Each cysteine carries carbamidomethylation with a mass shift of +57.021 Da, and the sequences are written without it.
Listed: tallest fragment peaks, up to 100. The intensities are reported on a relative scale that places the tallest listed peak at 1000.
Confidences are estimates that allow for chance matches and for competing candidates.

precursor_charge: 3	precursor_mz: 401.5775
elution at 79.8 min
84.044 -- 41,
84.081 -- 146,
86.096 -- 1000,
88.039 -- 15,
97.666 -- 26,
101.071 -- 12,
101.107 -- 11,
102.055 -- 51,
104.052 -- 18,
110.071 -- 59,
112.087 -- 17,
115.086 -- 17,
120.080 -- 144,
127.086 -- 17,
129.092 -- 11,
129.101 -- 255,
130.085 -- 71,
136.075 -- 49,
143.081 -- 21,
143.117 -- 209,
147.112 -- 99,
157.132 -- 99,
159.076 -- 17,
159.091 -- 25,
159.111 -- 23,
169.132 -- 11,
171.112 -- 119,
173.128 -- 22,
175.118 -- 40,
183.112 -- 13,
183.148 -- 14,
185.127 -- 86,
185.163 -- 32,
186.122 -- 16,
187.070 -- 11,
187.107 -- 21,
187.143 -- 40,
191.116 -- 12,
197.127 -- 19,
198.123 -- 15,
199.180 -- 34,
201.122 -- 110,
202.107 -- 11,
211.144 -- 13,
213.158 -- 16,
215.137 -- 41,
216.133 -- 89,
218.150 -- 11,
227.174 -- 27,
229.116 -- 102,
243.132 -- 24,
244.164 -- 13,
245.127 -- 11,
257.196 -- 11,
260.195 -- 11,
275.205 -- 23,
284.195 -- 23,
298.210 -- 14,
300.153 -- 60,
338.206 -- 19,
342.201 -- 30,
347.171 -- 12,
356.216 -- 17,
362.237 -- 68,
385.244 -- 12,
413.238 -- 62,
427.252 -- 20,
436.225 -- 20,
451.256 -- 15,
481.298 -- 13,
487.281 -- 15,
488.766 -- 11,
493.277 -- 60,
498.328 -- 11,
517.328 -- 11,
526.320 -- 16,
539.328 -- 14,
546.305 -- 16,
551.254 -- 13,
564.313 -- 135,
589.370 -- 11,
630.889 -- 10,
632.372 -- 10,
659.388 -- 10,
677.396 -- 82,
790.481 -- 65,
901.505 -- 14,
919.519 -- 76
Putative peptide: LAVELLAMSKK - weak; alternatively IAVELLAMSKK - weak
Labelled peaks, taking the likeliest candidate:
- 84.04: E-H2O immonium
- 84.08: K-NH3 immonium
- 86.10: L/I immonium
- 101.11: K immonium
- 102.06: E immonium
- 104.05: M immonium
- 129.10: y1-H2O
- 130.09: y1-NH3
- 143.12: int AV-CO
- 147.11: y1
- 157.13: a2
- 171.11: int AV
- 185.13: b2
- 198.12: int SK-H2O
- 199.18: int LL-CO
- 201.12: int VE-CO
- 215.14: int EL-CO
- 216.13: int SK
- 227.17: int LL
- 229.12: int VE
- 243.13: int EL
- 257.20: y2-H2O
- 275.21: y2
- 284.20: b3
- 298.21: int LLA
- 300.15: int AVE
- 338.21: int ELL-H2O
- 342.20: int VEL
- 347.17: int MSK
- 356.22: int ELL
- 362.24: y3
- 385.24: a4
- 413.24: b4
- 427.25: int ELLA
- 451.26: y8-H2O^2
- 493.28: y4
- 498.33: a5
- 526.32: b5
- 546.31: y5-H2O
- 564.31: y5
- 659.39: y6-H2O
- 677.40: y6
- 790.48: y7
- 901.51: y8-H2O
- 919.52: y8

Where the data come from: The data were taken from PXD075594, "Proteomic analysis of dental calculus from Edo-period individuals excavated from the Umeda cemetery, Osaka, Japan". Calculus (<10 mg) decalcified with EDTA (Tryps-IN protocol); EDTA supernatant and washed pellet fractions digested with trypsin and Lys-C, C18 StageTip cleanup; LC-MS/MS on Orbitrap Q Exactive Plus. Sample details: organism: Homo sapiens; material: dental calculus (archaeological). enzyme=trypsin. Fragmentation by HCD; spectra measured on Q Exactive Plus.